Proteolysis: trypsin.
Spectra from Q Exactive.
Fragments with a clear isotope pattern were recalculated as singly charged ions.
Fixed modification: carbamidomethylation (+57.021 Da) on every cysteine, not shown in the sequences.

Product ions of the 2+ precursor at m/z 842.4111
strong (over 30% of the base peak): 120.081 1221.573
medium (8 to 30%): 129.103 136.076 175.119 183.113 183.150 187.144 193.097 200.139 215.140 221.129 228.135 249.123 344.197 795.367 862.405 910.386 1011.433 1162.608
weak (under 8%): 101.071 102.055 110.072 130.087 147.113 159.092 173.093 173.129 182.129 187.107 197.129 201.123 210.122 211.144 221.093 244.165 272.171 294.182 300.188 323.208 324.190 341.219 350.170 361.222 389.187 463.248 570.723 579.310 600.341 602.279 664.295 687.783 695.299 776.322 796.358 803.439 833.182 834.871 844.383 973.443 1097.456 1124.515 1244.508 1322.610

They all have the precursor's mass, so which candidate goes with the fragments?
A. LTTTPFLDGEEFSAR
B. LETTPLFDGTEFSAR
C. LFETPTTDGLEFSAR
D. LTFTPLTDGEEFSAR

Candidate D, LTFTPLTDGEEFSAR. Number of matched b and y ions: 4 for A, 1 for B, 1 for C and 9 for D.

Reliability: 99%
Peak identities: 1221.573 y(11), 120.081 immonium F, 1011.433 y(9), 175.119 y(1), 795.367 y(7), 215.140 b(2), 183.150 int PL-CO, 249.123 int TF, 910.386 y(8), 344.197 b(3)-H2O, 187.144 a(2), 221.129 int TF-CO, 197.129 b(2)-H2O, 211.144 int PL, 1124.515 y(10), 350.170 int TFT, 602.279 y(11)-H2O++, 102.055 immonium E, 1322.610 y(12), 389.187 y(7)-H2O++, 463.248 b(4)